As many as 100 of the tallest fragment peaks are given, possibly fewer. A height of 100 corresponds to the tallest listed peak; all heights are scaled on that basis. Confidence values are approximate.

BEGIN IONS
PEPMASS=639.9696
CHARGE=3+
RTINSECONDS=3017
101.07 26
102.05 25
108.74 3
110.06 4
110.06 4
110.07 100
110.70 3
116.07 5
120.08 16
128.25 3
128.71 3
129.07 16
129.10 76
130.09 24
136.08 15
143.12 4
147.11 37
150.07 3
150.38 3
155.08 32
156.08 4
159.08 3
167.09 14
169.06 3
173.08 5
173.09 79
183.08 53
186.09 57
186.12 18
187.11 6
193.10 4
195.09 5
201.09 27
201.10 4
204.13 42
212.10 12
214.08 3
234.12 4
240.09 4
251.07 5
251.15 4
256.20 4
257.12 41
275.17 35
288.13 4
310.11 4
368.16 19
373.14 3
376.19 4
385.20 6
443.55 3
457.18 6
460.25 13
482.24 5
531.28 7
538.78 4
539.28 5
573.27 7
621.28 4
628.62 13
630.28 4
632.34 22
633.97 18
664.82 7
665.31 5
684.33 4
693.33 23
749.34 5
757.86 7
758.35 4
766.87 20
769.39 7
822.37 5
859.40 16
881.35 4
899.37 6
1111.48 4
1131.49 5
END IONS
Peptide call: EAGQFGHDIH[Carbamidomethyl]HTAGQAGK
Probability: 50%
Alternative assignments: EAGQFGH[Carbamidomethyl]DIHHTAGQAGK (confidence 35%)
Localization is not certain.
Labelled peaks for the leading candidate:
- immonium H, 110.07
- a2, 173.09
- y1-H2O, 129.10
- int GQ, 186.09
- b2-H2O, 183.08
- y2, 204.13
- int AGQ, 257.12
- y1, 147.11
- y3, 275.17
- b2, 201.09
- immonium Q, 101.07
- a1, 102.05
- y1-NH3, 130.09
- y13(2+), 693.33
- y7, 632.34
- y14(2+), 766.87
- b4-H2O, 368.16
- y2-H2O, 186.12
- parent-H2O(3+), 633.97
- int AG, 129.07
- y16(2+), 859.40
- immonium F, 120.08
- int GH-CO, 167.09
- y5, 460.25
- y8, 769.39
- y14-H2O(2+), 757.86
- y16(3+), 573.27
- y12(2+), 664.82
- y6, 531.28
- y2-NH3, 187.11
- int FGHD, 457.18
- y8(2+), 385.20
- int GH, 195.09
- b14-H2O(2+), 749.34
- y9(2+), 482.24
- b10-H2O, 1131.49
- b15(2+), 822.37
- b14(2+), 758.35
- y10(2+), 538.78
- y13-H2O(2+), 684.33
- b3-H2O, 240.09
- y8-H2O(2+), 376.19
- int GHD, 310.11

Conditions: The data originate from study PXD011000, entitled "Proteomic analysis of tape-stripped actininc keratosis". Sample from Homo sapiens. Experimental condition: material: tape-stripped skin stratum corneum; clinical group: normal skin. The proteins were cleaved with trypsin. These are HCD spectra acquired on Q Exactive.